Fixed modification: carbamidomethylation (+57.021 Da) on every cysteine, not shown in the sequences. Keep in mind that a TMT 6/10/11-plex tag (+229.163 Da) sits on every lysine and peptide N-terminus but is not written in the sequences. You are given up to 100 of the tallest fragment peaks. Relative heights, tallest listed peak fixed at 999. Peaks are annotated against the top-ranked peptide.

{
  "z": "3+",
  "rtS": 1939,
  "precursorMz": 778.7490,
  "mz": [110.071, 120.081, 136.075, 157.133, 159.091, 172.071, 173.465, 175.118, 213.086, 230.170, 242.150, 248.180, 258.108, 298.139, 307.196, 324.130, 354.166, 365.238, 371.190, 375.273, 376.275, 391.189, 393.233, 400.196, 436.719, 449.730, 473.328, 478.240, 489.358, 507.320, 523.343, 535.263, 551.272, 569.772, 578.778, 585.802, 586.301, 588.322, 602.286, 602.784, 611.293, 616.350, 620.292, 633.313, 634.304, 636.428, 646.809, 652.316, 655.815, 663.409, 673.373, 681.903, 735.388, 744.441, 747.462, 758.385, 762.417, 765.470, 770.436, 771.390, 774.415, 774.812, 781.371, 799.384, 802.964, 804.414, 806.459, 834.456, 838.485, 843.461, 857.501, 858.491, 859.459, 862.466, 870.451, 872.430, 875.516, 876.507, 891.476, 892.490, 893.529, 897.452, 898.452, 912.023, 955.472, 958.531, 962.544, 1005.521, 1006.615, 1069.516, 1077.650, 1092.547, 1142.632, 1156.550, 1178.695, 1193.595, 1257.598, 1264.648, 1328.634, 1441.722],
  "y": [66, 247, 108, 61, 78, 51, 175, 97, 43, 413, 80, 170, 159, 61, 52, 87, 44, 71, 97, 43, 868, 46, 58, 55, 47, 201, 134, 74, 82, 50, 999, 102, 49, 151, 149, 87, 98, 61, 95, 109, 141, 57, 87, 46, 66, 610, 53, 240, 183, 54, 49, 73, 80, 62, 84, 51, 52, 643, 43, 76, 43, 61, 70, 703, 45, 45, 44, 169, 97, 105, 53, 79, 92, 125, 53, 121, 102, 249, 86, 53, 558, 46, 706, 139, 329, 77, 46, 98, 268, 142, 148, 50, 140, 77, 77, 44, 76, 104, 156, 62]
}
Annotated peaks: 523.343 [y2]; 376.275 [y1]; 898.452 [b6]; 799.384 [b5]; 765.470 [y4]; 636.428 [y3]; 893.529 [y5]; 230.170 [cleaved tag]; 955.472 [b7]; 1006.615 [y6]; 876.507 [y5-17]; 120.081 [Imm-F]; 652.316 [b4]; 834.456 [b6-64]; 258.108 [QE internal]; 1328.634 [b11]; 1077.650 [y7]; 1069.516 [b8]; 875.516 [y5-18]; 1005.521 [b8-64]; 371.190 [IQE internal]; 891.476 [b7-64]; 747.462 [y4-18]; 735.388 [b5-64]; 242.150 [IQ internal]; 1156.550 [b9]; 1178.695 [y8]; 771.390 [a5]; 1257.598 [b10]; 781.371 [b5-18]; 634.304 [b4-18]; 1441.722 [b12]; 588.322 [b4-64]; 892.490 [y14(2+)]; 172.071 [GN internal]; 1092.547 [b9-64]; 551.272 [b3]; 1193.595 [b10-64]
Peptide: M(+15.99)SSTFVGNSTAIQELFK
Estimated confidence: near certain
Mods: oxidation on M1
Monoisotopic mass: 2333.2343 Da
Precursor mass error: -3.9 ppm
Intensity explained: 64%
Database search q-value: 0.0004
Protein: Tubulin beta chain (CTHT_0041050, G0SA54)
Protein positions: 363-379
Species: Chaetomium thermophilum
Neutral mass: 2333.225 Da
Stretches of unproven order: M1-S3

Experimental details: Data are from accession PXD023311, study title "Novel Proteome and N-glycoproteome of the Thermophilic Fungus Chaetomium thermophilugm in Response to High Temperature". This sample is of Thermochaetoides thermophila origin. Experimental condition: strain: CGMCC 3.17990; material: mycelium; medium: CCM medium; time: 3 days growth; temperature: 30, 50 and 55 °C mixed in one TMT set; fraction: 2. Digest: trypsin. The peptide ions were fragmented by HCD; the mass spectrometer was Q Exactive Plus.